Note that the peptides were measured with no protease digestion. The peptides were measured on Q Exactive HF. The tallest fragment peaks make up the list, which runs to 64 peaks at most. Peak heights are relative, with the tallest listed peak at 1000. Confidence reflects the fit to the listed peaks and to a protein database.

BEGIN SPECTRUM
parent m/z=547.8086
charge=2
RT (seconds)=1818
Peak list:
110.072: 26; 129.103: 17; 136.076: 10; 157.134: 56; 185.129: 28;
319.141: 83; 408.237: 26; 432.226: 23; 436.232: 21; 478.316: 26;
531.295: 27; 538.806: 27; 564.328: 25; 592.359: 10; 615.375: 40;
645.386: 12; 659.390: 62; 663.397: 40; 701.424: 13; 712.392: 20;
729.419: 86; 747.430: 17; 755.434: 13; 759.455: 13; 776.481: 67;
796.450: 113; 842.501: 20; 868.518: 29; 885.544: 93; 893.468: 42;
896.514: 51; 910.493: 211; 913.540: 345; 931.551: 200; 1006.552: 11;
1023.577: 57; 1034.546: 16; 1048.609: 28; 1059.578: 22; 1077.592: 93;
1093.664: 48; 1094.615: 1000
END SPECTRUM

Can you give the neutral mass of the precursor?
Neutral mass: 1093.603 Da; formula: (m/z − 1.00728) × 2.

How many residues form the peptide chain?
It contains 9 residues.

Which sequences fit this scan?
ALNHKVLHY (almost certain)

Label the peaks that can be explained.
  110.072 imm(H)
  136.076 imm(Y)
  157.134 a2
  185.129 b2
  319.141 y2
  408.237 a4
  432.226 y3
  436.232 b4
  478.316 int HKVL
  531.295 y4
  538.806 p-H2O 2+
  564.328 b5
  645.386 b6-H2O
  659.390 y5
  663.397 b6
  759.455 b7-NH3
  776.481 b7
  796.450 y6
  885.544 a8
  893.468 y7-NH3
  896.514 b8-NH3
  910.493 y7
  913.540 b8
  1006.552 y8-NH3
  1023.577 y8
  1094.615 p

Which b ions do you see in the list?
b2, b4, b5, b6, b7 and b8.

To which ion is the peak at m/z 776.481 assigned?
m/z 776.481 corresponds to b7, i.e. the first 7 residues (ALNHKVL), charge 1+.